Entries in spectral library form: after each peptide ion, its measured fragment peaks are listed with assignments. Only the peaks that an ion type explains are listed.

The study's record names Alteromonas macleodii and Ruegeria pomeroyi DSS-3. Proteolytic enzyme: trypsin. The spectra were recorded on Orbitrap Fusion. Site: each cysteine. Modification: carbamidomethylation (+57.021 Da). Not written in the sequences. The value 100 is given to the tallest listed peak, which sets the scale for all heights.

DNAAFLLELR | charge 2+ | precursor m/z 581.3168
(158.092, 7) y1-NH3
(175.119, 27) y1
(186.088, 4) NA internal
(191.118, 2) AF-CO internal
(199.181, 2) LL-CO internal
(202.082, 11) a2
(212.066, 13) b2-H2O
(213.051, 13) b2-NH3
(215.138, 6) LE-CO internal
(219.113, 4) AF internal
(227.175, 1) LL internal
(230.077, 100) b2
(233.165, 4) FL-CO internal
(243.133, 6) LE internal
(257.124, 2) NAA internal
(261.159, 6) FL internal
(271.175, 7) y2-NH3
(273.119, 6) a3
(283.104, 7) b3-H2O
(284.086, 9) b3-NH3
(288.203, 36) y2
(290.148, 3) AAF internal
(301.114, 59) b3
(332.196, 3) AFL internal
(354.140, 2) b4-H2O
(355.124, 13) b4-NH3
(356.218, 4) LLE internal
(372.150, 12) b4
(374.244, 2) FLL internal
(400.223, 1) y3-NH3
(417.247, 12) y3
(502.192, 2) b5-NH3
(503.284, 4) FLLE internal
(513.303, 5) y4-NH3
(530.329, 32) y4
(626.387, 2) y5-NH3
(643.413, 44) y5
(773.454, 1) y6-NH3
(790.481, 78) y6
(844.486, 1) y7-NH3
(861.519, 45) y7
(932.557, 25) y8
Match confidence: 0.99

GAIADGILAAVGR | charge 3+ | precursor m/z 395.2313
(157.133, 13) AI-CO internal
(158.093, 12) y1-NH3
(171.113, 4) GI internal
(175.119, 32) y1
(185.128, 18) AI internal
(187.071, 5) AD internal
(201.627, 3) y4++
(214.154, 3) a3
(215.113, 18) y2-NH3
(232.140, 28) y2
(242.150, 15) b3
(244.093, 10) ADG internal
(256.165, 4) AIA internal
(286.141, 3) DGI internal
(299.171, 5) AAVG internal
(300.157, 4) IAD internal
(314.183, 4) y3-NH3
(331.209, 40) y3
(357.177, 11) IADG internal
(402.246, 69) y4
(473.283, 100) y5
(485.236, 11) b6
(586.368, 45) y6
(598.318, 3) b7
(756.470, 4) y8
(871.505, 4) y9
Match confidence: 0.99

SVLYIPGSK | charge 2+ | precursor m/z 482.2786
(155.081, 2) PG internal
(159.113, 75) a2
(187.107, 27) b2
(216.134, 3) y2-H2O
(234.144, 6) y2
(242.113, 6) PGS internal
(242.149, 1) y5-H2O++
(249.159, 15) LY-CO internal
(273.155, 1) y3-H2O
(277.154, 14) LY internal
(291.166, 7) y3
(300.191, 5) b3
(370.208, 9) y4-H2O
(388.218, 100) y4
(501.302, 17) y5
(664.365, 12) y6
(777.449, 17) y7
Match confidence: 0.99

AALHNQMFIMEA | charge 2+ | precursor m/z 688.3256
(201.087, 99) y2-H2O
(202.088, 9) y2-H2O M+1
(219.096, 19) y2
(350.137, 15) y3
(365.228, 8) a4
(380.164, 10) HNQ internal
(383.687, 7) b7++
(393.225, 19) b4
(457.217, 8) b8++
(507.267, 17) b5
(635.325, 30) b6
(738.371, 10) a7
(749.342, 10) b7-NH3
(766.363, 59) b7
(885.438, 15) a8
(913.433, 100) b8
(1026.518, 50) b9
(1157.557, 8) b10
Match confidence: 0.99

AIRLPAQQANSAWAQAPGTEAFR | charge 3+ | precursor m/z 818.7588
(159.091, 54) W immonium
(175.119, 31) y1
(185.128, 5) b2
(297.156, 4) PAQ internal
(341.226, 7) b3
(389.199, 14) y7++
(393.223, 6) y3
(454.315, 6) b4
(566.814, 6) b11-H2O++
(575.818, 5) b11++
(622.404, 5) b6
(680.336, 14) y6
(704.380, 6) b13++
(750.466, 10) b7
(777.387, 100) y7
(848.423, 36) y8
(878.525, 6) b8
(949.553, 11) b9
(958.479, 6) y9-H2O
(959.471, 13) y9-NH3
(976.485, 18) y9
(1047.525, 36) y10
(1048.512, 29) y20-H2O++
(1063.603, 5) b10
(1193.678, 15) a12
(1221.681, 27) b12
(1233.588, 20) y11
Match confidence: 0.99

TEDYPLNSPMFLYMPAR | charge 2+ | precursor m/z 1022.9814
(158.093, 4) y1-NH3
(175.119, 43) y1
(183.149, 30) PL-CO internal
(203.103, 27) a2
(211.144, 23) PL internal
(213.086, 4) b2-H2O
(231.098, 37) b2
(251.101, 12) DY-CO internal
(261.121, 4) YP internal
(279.095, 3) DY internal
(325.188, 31) PLN internal
(326.183, 11) y3-NH3
(328.114, 9) b3-H2O
(343.208, 47) y3
(346.125, 100) b3
(412.219, 15) PLNS internal
(474.251, 30) y4
(481.194, 15) a4
(509.189, 9) b4
(637.313, 21) y5
(750.395, 13) y6
(760.382, 5) y13-NH3++
(768.890, 4) y13++
(897.462, 13) y7
(1125.557, 76) y9
(1212.594, 44) y10
(1326.634, 42) y11
(1439.723, 14) y12
(1519.752, 12) y13-NH3
(1536.771, 77) y13
(1537.769, 82) y13 M+1
Match confidence: 0.99